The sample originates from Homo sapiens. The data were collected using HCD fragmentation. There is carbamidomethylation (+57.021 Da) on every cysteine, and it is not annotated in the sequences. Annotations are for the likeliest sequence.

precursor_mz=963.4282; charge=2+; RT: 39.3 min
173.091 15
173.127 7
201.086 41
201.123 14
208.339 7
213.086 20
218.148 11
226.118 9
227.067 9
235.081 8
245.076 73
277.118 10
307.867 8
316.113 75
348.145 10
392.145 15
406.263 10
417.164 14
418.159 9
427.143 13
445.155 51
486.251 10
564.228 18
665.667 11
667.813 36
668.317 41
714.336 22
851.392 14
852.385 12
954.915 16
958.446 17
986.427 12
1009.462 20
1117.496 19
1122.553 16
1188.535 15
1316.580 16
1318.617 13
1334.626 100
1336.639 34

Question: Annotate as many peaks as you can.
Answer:
218.148 y2
486.251 y4
714.336 y6
851.392 y7
1009.462 y9
1122.553 y10
1334.626 y12
667.813 y12++
201.086 b2
316.113 b3
445.155 b4
201.123 y2-NH3
427.143 b4-H2O
173.091 a2
417.164 a4
954.915 precursor-NH3++
213.086 internal PD
227.067 internal ED-H2O
245.076 internal ED
277.118 internal EF
392.145 internal DEF
668.317 y12++ M+1

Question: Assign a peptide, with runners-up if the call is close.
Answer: AEDEFPDLSAHNNHMAK
P(correct): 0.99

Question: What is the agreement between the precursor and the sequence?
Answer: The deviation from the calculated m/z of 963.4260 is +2.3 ppm.

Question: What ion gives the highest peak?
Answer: The signal at m/z 1334.626 is annotated y12: the last 12 residues (PDLSAHNNHMAK), charge 1+.